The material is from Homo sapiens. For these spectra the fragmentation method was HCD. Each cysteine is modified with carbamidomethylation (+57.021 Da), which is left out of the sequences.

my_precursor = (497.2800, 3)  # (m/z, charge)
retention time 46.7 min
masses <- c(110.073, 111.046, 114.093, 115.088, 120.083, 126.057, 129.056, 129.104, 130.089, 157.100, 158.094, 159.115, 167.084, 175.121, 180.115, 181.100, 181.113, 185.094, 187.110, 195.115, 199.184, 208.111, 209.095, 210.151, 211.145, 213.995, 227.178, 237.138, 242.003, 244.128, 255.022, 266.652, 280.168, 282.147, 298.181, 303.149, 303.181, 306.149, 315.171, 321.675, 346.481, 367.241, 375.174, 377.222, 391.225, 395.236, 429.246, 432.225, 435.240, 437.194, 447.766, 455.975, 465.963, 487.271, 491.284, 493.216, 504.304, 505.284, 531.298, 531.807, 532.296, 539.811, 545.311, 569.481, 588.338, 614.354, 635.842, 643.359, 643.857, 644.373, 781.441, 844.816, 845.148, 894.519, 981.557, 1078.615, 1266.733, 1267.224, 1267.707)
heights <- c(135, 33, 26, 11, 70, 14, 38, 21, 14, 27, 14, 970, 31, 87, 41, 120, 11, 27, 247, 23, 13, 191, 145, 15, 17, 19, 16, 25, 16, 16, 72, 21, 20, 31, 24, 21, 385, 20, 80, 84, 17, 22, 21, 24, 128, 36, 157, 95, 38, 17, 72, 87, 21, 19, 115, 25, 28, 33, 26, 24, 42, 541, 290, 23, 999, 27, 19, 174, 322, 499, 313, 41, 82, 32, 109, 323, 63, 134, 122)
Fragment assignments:
* 588.338 = y10++
* 159.115 = a2+
* 539.811 = y9++
* 303.181 = y2+
* 1078.615 = y9+
* 643.857 = y11-NH3++
* 781.441 = y6+
* 545.311 = y4+
* 187.110 = b2+
* 643.359 = y11-H2O++
* 110.073 = imm. H
* 391.225 = y6++
* 491.284 = y8++
* 981.557 = y8+
* 432.225 = y3+
* 175.121 = y1+
* 315.171 = b3+
* 447.766 = y7++
* 532.296 = internal PPSLH
* 435.240 = internal PSLH
* 395.236 = internal PPSL
* 894.519 = y7+
* 167.084 = internal PS-H2O
* 282.147 = internal PPS
* 157.100 = internal PS-CO
* 185.094 = internal PS
* 531.298 = y9-NH3++
* 237.138 = internal HV
* 298.181 = internal PSL
* 195.115 = internal PP
* 280.168 = internal PSL-H2O
* 158.094 = y1-NH3+
Ranked matches: {"SVQPPSLHVLEQR": "very strong"}
Modifications: none
Elemental formula: C65H108N20O20
Error: +8.9 ppm
Explained intensity: 69%
Bonds covered: 10 of 12
Protein's organism: Homo sapiens
Order taken from the database: S1-V2, H8-V9